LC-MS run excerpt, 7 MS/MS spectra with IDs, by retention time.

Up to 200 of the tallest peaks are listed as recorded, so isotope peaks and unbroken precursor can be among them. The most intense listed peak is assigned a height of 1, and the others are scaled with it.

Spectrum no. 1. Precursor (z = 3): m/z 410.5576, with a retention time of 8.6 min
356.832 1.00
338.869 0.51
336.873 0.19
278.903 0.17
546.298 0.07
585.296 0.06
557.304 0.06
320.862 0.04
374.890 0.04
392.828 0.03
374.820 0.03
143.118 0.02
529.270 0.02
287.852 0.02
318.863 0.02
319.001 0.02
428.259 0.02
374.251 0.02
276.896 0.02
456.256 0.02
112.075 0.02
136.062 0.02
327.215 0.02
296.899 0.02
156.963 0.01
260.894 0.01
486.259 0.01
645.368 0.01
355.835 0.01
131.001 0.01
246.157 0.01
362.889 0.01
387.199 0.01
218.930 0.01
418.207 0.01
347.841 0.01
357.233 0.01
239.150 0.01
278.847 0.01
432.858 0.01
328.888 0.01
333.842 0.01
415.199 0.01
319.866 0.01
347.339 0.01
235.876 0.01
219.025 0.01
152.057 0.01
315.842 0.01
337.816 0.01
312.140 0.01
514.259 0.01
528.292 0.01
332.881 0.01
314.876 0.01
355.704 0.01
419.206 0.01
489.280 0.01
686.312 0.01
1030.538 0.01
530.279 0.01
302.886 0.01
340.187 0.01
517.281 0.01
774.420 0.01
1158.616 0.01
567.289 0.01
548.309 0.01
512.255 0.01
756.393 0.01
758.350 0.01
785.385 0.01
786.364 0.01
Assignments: 143.118 a2, 327.215 b3, 374.251 y3, 428.259 a4, 456.256 b4, 489.280 y4, 528.292 y5-H2O, 529.270 y5-NH3, 546.298 y5, 557.304 a5, 567.289 b5-H2O, 585.296 b5, 645.368 y6, 756.393 y7-H2O, 1158.616 y10
ID: AVREEVGDRAK
Estimated confidence: fairly high
Molecular formula: C50H88N18O18
Share of listed intensity explained: 12%
Cleavages seen: 7 of 10
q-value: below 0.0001
Measured neutral mass: 1228.651 Da

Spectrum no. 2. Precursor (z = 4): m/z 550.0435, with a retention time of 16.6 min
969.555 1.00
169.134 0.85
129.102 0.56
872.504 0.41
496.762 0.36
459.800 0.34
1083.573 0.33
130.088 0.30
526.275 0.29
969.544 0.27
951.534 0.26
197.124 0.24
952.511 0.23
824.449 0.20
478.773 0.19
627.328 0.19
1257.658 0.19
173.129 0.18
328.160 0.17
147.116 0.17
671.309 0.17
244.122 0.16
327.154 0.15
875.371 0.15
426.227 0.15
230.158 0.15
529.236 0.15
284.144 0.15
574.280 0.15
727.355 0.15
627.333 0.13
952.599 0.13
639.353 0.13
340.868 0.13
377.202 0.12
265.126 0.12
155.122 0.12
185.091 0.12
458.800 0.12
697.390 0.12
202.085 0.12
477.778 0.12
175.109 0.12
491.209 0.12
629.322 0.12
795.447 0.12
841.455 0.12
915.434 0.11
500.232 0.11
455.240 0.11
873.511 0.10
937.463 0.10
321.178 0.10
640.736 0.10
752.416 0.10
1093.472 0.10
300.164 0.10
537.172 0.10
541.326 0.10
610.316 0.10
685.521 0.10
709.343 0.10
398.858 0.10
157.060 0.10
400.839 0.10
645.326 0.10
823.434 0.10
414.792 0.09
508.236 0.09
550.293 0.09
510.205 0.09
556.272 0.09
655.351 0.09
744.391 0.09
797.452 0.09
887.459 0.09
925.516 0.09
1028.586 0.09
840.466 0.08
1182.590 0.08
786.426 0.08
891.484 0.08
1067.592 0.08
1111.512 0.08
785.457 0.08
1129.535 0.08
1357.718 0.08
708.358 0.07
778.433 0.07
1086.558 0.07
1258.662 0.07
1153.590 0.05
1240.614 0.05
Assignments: 129.102 y1-H2O, 130.088 y1-NH3, 173.129 a2, 426.227 b4-NH3, 526.275 int(PSANR), 629.322 y12 2+, 655.351 b6-H2O, 697.390 y6-NH3, 727.355 b7-NH3, 744.391 b7, 785.457 y7, 823.434 b8-H2O, 841.455 b8, 872.504 y8, 873.511 y8 M+1, 951.534 y9-H2O, 952.511 y9-NH3, 969.544 y9, 1083.573 y10, 1153.590 y11-NH3, 1240.614 y12-NH3, 1257.658 y12, 1258.662 y12 M+1
ID: VTKNETAPVSSNPSANRTPVK
Estimated confidence: fairly high
Molecular formula: C92H157N29O33
Share of listed intensity explained: 30%
Cleavages seen: 7 of 20
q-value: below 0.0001
Measured neutral mass: 2196.145 Da

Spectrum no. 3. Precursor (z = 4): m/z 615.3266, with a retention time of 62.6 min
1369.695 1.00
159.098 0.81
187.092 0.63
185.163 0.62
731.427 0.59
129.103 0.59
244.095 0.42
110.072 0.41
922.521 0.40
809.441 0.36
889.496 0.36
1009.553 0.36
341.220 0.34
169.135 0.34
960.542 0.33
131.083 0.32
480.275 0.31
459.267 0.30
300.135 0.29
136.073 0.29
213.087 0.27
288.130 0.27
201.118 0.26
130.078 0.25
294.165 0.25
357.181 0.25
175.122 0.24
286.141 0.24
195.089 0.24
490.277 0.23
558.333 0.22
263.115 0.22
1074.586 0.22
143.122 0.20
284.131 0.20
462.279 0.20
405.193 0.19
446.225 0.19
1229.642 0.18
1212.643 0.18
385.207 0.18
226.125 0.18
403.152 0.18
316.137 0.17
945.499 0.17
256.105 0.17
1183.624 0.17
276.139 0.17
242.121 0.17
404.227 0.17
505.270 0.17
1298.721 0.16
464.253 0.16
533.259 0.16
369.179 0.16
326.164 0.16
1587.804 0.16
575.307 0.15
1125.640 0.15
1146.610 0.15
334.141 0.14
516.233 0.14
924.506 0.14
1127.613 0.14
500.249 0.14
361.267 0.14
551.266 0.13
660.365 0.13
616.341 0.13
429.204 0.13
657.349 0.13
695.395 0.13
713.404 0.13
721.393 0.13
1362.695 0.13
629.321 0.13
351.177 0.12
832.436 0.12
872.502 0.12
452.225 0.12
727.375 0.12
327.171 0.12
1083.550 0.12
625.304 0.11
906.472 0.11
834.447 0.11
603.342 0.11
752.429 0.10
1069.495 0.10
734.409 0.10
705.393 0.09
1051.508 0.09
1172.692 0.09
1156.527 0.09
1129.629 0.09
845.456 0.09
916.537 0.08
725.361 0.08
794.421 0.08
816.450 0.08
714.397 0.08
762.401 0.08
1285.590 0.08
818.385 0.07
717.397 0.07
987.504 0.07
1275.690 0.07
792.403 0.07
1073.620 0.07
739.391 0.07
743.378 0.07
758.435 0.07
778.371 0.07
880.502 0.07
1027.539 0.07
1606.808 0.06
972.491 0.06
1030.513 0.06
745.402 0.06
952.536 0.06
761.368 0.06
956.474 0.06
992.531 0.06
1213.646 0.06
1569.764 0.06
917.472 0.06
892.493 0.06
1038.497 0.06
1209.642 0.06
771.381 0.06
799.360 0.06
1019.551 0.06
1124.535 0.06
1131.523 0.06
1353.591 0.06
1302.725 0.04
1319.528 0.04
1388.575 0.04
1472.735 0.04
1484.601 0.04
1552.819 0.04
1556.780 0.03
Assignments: 110.072 imm(H), 129.103 y1-H2O, 341.220 y3, 446.225 b5, 714.397 y6-NH3, 721.393 y14-H2O 2+, 731.427 y6, 771.381 b8, 889.496 y8, 892.493 y17-NH3 2+, 960.542 y9, 972.491 b20-H2O 2+, 1073.620 y10, 1127.613 y22-H2O 2+, 1172.692 y11
ID: SVATSPDLIDTGEVLAGTPHRPPK
Estimated confidence: fairly high
Molecular formula: C107H176N30O36
Share of listed intensity explained: 15%
Cleavages seen: 8 of 23
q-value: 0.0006
Measured neutral mass: 2457.277 Da

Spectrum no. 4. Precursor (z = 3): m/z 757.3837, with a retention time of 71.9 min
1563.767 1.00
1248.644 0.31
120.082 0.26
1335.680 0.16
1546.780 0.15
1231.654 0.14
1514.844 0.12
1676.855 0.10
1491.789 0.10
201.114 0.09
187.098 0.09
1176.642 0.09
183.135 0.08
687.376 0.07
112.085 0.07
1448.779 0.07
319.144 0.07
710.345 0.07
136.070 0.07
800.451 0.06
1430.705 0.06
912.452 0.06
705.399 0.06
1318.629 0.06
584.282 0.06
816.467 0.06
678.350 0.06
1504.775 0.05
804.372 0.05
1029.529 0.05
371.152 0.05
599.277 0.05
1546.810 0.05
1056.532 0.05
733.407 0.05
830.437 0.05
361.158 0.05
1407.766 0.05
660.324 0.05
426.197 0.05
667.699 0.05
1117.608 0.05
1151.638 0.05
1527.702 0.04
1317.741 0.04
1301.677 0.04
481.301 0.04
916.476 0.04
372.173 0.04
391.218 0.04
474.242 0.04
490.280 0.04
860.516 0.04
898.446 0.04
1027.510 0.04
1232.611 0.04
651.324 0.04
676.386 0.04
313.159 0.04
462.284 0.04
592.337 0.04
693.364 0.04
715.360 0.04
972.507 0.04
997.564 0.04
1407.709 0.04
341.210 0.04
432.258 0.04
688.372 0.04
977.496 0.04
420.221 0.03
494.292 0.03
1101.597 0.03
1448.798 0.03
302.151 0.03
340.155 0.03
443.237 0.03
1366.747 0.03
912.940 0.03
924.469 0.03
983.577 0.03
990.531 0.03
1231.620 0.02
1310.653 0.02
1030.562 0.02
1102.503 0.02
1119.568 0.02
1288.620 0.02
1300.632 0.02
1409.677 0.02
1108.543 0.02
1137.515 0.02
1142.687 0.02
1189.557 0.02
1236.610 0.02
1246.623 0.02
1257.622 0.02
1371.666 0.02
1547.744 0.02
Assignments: 120.082 imm(F), 319.144 int(FNG), 391.218 b3, 462.284 a4, 490.280 b4, 687.376 b6-NH3, 830.437 b15-NH3 2+, 860.516 b7, 912.452 b16 2+, 972.507 b8-NH3, 1029.529 b9-NH3, 1231.620 b11-NH3, 1248.644 b11, 1318.629 b12-NH3, 1335.680 b12, 1448.779 b13, 1546.780 b14-NH3, 1563.767 b14, 1676.855 b15
ID: RAYVTLREGSDSIDIFNGSVA
Estimated confidence: fairly high
Molecular formula: C98H156N28O34
Share of listed intensity explained: 43%
Cleavages seen: 9 of 20
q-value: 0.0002
Measured neutral mass: 2269.129 Da

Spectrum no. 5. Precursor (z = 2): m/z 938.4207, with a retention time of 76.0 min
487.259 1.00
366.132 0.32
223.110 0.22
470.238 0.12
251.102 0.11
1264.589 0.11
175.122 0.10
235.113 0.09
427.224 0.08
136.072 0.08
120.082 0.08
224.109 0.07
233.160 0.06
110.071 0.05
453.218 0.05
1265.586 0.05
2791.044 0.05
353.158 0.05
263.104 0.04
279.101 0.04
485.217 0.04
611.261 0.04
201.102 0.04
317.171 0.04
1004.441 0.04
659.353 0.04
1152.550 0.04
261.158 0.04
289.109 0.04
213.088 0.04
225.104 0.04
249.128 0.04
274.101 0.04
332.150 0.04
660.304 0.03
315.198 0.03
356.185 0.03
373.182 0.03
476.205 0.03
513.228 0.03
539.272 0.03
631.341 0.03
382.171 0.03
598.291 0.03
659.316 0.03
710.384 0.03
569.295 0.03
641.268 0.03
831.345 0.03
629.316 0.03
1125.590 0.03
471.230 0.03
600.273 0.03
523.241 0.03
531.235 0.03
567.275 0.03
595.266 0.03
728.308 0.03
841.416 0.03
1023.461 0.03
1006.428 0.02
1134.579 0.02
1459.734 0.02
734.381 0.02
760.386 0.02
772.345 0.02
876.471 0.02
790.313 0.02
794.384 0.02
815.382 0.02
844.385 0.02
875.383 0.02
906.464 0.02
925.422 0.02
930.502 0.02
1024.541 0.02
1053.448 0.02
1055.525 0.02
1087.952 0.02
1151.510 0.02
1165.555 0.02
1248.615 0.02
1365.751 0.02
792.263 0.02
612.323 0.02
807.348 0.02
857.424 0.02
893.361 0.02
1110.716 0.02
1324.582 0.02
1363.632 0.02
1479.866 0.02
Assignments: 120.082 imm(F), 175.122 y1, 213.088 int(DP), 223.110 a2, 251.102 b2, 263.104 int(DF), 279.101 int(YD), 366.132 b3, 373.182 y4-NH3, 470.238 y5-NH3, 487.259 y5, 659.316 y7, 875.383 y9, 1004.441 y10, 1151.510 y11, 1264.589 y12, 1265.586 y12 M+1, 1363.632 y13
ID: SYDFVLFETDGDPGSAR
Estimated confidence: high
Molecular formula: C83H118N20O30
Share of listed intensity explained: 52%
Cleavages seen: 10 of 16
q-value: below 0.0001
Measured neutral mass: 1874.827 Da

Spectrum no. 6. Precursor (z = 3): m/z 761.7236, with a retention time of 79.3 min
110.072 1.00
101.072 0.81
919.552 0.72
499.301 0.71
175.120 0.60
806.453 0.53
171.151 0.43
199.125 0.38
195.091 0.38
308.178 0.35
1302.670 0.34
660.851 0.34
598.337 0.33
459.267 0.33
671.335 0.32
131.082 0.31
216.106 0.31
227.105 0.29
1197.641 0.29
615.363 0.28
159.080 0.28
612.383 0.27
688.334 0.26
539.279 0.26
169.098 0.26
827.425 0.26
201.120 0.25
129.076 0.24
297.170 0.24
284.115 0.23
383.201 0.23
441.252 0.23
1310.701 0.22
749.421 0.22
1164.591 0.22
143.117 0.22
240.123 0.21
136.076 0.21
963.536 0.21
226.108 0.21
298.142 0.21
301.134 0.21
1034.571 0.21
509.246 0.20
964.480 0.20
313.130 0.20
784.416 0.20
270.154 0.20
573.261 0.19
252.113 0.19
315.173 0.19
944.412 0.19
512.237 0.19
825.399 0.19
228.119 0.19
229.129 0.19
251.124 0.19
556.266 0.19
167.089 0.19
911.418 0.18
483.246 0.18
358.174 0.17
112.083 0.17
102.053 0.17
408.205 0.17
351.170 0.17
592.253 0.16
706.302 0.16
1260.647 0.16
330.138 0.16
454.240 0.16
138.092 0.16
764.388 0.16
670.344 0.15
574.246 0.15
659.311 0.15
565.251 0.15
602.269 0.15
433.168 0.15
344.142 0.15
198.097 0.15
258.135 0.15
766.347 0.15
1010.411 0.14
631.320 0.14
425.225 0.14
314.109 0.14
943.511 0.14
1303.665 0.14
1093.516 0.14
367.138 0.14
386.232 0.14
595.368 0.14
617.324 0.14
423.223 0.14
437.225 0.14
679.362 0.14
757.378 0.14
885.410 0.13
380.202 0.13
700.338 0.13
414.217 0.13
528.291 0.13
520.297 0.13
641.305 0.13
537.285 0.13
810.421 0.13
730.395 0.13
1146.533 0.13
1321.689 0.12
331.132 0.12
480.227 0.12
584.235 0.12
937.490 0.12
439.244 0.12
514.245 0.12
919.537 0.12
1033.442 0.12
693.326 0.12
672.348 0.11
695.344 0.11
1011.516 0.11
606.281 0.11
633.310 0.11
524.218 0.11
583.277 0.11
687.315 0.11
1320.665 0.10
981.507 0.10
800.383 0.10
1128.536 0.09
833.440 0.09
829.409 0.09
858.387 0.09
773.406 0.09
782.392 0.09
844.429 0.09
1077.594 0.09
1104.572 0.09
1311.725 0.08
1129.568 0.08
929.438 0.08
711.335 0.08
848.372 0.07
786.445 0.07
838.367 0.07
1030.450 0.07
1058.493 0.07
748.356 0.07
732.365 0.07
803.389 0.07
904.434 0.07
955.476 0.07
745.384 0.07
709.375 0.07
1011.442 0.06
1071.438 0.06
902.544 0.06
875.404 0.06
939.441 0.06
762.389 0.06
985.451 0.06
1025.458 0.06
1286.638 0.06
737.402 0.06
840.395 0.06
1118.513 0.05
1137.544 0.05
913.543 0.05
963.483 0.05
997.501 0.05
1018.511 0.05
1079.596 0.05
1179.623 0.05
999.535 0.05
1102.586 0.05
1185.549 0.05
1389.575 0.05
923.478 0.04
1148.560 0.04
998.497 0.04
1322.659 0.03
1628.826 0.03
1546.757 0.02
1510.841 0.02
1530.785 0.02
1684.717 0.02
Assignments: 110.072 imm(H), 136.076 imm(Y), 171.151 a2, 175.120 y1, 499.301 y5, 512.237 b5-NH3, 595.368 y6-NH3, 612.383 y6, 806.453 y8, 919.552 y9, 1034.571 y10, 1179.623 y11-H2O, 1197.641 y11, 1310.701 y12, 1510.841 y14
ID: VVESNEDSLLYDIGHLPGAVR
Estimated confidence: fairly high
Molecular formula: C100H159N27O34
Share of listed intensity explained: 18%
Cleavages seen: 9 of 20
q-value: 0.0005
Measured neutral mass: 2282.149 Da

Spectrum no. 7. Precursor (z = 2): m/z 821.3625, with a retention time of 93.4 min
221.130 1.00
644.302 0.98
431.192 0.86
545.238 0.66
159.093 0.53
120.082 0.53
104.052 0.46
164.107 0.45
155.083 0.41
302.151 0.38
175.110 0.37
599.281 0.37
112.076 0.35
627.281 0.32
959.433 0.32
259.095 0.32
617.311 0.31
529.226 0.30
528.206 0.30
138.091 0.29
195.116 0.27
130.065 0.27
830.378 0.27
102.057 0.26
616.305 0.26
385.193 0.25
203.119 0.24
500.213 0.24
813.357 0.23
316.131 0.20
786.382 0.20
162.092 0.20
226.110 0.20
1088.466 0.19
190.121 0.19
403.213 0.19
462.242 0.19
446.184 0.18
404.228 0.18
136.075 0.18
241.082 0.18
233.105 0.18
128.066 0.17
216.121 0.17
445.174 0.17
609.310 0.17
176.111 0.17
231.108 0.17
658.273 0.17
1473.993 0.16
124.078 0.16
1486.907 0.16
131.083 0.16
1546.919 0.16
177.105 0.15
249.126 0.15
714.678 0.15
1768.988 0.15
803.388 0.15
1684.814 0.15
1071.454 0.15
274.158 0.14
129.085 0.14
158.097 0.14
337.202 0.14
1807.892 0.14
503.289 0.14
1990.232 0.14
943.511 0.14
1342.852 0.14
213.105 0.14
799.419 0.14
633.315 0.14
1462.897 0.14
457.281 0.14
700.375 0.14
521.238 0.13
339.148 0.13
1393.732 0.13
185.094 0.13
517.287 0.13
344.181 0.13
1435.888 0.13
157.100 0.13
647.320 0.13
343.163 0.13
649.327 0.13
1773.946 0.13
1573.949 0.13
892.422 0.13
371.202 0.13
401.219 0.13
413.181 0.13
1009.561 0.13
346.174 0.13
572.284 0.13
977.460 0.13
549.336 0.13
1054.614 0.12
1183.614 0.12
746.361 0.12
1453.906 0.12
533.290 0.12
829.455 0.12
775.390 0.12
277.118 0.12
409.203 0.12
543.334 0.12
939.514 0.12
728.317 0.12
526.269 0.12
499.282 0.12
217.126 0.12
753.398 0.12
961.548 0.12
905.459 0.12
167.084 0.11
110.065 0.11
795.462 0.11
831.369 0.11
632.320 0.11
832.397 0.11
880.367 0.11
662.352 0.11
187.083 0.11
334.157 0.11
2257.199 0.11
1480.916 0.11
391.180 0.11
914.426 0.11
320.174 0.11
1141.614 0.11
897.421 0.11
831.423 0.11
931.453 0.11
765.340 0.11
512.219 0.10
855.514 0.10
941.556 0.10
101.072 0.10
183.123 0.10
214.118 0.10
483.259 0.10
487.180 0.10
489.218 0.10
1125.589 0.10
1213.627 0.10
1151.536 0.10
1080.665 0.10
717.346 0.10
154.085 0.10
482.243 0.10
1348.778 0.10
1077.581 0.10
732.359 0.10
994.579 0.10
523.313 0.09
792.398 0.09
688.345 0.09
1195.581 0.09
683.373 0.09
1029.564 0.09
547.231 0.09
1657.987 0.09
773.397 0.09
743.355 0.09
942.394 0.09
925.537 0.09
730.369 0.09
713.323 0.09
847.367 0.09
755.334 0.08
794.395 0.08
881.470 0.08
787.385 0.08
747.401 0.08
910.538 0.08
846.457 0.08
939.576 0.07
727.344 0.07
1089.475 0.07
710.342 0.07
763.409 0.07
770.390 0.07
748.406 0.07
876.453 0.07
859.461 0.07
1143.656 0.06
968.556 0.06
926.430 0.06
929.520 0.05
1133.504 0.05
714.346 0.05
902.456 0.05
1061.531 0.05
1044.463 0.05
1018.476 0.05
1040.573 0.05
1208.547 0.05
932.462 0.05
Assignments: 102.057 imm(E), 104.052 imm(M), 120.082 imm(F), 159.093 imm(W), 175.110 y2, 221.130 a2, 249.126 b2, 346.174 b3, 385.193 b4-H2O, 831.369 y7-H2O, 892.422 b8
ID: TFPGFENVWEEMVG
Estimated confidence: fairly high
Molecular formula: C76H104N16O23S
Share of listed intensity explained: 12%
Cleavages seen: 4 of 13
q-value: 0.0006
Measured neutral mass: 1640.710 Da

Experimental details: Sample origin: Corynebacterium glutamicum ATCC 13032. Conditions of this sample: strain: ATCC 13032; genotype: wild type; material: cells; medium: glucose minimal medium; time: late exponential phase; treatment: regular iron; dose: 36 µM iron. Protease used: trypsin. Acquisition was done on TripleTOF 6600.